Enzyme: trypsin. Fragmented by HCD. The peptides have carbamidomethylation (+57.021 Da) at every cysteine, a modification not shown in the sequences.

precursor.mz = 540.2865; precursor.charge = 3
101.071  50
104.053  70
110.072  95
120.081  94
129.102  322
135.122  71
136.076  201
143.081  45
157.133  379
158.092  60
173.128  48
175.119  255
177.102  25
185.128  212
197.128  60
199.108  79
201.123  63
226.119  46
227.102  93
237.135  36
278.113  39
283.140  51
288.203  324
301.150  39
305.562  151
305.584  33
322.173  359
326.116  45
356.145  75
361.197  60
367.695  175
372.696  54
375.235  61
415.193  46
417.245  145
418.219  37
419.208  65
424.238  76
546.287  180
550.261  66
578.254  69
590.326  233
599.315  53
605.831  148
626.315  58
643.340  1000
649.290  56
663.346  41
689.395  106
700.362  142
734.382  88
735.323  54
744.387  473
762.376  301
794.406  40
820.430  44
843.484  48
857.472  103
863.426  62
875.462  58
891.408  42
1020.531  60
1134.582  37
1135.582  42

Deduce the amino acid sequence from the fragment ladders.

Precursor m/z 540.2865, charge 3+, neutral mass 1617.838 Da.

From the C-terminus, the y series, with water plus one proton (19.018) as its origin:
y1 175.119: +156.101 = R
y2 288.203: +113.084 = L/I
y3 417.245: +129.042 = E
y4 546.287: +129.042 = E
y5 643.340: +97.053 = P
y6 744.387: +101.047 = T
y7 857.472: +113.085 = L/I
y8 1020.531: +163.059 = Y
y9 1134.582: +114.051 = N
MH+ - last y ion: 484.26 = unidentified residues

Series: b; read from: N-terminus; start: a proton (1.007):
b2 185.128: +184.121 = a gap consistent with A + L/I
b? 599.315: +414.187 = unidentified residues
b? 762.376: +163.061 = Y
b? 875.462: +113.086 = L/I

From b 185.128, y 1134.582 and the neutral mass: 300.14 = a gap consistent with H + Y, or N + W

These singly charged ions give only part of the sequence: {184.121}{300.14}NYLTPEELR. I and L are not distinguished.

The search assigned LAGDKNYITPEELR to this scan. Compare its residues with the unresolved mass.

184.121: LA, 184.121 by calculation
300.14: GDK, 300.143 by calculation
Its calculated mass is 1617.836 Da, and the precursor gives 1617.838.

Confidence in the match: 99%
Peak annotations: 175.12 -> y1; 288.20 -> y2; 417.25 -> y3; 546.29 -> y4; 643.34 -> y5; 322.17 -> y5 2+; 744.39 -> y6; 372.70 -> y6 2+; 857.47 -> y7; 1020.53 -> y8; 1134.58 -> y9; 185.13 -> b2; 599.32 -> b6; 762.38 -> b7; 875.46 -> b8; 158.09 -> y1-NH3; 626.32 -> y5-NH3; 157.13 -> a2; 734.38 -> a7; 199.11 -> internal TP; 227.10 -> internal PE; 278.11 -> internal NY; 301.15 -> internal GDK; 356.15 -> internal PEE; 415.19 -> internal GDKN; 136.08 -> imm(Y); 1135.58 -> y9 isotope